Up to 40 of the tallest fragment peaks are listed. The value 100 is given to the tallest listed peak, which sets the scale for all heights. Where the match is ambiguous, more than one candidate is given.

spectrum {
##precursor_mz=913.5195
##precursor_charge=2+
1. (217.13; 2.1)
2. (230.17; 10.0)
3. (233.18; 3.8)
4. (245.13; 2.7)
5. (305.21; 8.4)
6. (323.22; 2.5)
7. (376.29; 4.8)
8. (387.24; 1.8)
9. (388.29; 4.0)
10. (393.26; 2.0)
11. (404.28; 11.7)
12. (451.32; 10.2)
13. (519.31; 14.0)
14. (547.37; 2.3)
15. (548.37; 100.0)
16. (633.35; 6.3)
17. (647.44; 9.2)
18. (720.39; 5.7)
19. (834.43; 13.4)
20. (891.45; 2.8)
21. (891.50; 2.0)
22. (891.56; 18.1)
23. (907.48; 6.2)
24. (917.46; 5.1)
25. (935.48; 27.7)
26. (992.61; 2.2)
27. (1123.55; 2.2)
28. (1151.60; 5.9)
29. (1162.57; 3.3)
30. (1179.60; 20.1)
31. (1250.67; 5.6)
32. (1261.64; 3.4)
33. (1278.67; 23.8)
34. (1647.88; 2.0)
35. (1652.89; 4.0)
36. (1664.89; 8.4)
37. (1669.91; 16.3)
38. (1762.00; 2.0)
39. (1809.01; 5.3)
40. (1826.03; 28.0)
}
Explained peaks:
451.32	y(1)+
548.37	y(2)+
647.44	y(3)+
891.56	y(5)+
992.61	y(6)+
404.28	b(1)+
519.31	b(2)+
633.35	b(3)+
720.39	b(4)+
834.43	b(5)+
935.48	b(6)+
1179.60	b(8)+
1278.67	b(9)+
917.46	b(6)-H2O+
1162.57	b(8)-NH3+
1261.64	b(9)-NH3+
376.29	a(1)+
907.48	a(6)+
1151.60	a(8)+
1250.67	a(9)+
1826.03	precursor+
217.13	int PF-CO
245.13	int PF
305.21	tag ion
Sequence: (+304.21)-VDNSNTPFVPK(+304.21) 0.99
Modified residues: a TMTpro tag on the N-terminus and a TMTpro tag on K11
Formula: C70[13C]14H134N16[15N]4O24
Monoisotopic mass: 1825.0231 Da
Error: +0.7 ppm
Bond coverage: 9 of 10
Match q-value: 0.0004
Observed mass: 1825.024 Da

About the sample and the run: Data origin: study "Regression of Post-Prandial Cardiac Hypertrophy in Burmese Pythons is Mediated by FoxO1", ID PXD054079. Sample origin: Python bivittatus. Sample details: material: heart ventricle tissue; mixed: pooled feeding timepoints (TMT multiplex). Protease for the digest: trypsin. These spectra were measured on Q Exactive HF-X. Multiply charged fragments may be listed at their singly charged m/z, since the data were charge-deconvoluted.